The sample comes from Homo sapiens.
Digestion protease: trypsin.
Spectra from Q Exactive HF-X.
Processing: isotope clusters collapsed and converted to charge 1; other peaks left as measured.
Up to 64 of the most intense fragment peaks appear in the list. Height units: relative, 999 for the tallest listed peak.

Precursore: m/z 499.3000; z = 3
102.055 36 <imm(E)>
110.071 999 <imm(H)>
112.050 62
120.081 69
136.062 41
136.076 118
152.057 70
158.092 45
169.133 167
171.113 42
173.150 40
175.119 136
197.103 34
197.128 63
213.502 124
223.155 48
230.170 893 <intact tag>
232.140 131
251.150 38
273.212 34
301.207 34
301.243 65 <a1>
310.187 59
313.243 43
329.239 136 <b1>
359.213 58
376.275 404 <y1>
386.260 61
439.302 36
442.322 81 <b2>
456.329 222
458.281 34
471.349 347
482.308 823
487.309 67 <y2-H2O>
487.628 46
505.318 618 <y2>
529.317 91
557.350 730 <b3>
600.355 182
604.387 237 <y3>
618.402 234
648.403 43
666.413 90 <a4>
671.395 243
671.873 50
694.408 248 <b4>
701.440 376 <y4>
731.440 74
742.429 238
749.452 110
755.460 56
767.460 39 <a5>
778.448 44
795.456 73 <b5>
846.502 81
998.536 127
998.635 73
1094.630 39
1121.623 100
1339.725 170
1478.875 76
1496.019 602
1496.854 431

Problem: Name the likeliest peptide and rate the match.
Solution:
1. (tmt)-VIDHTPVEK(tmt)	firm

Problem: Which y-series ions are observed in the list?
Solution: y1, y2, y3 and y4.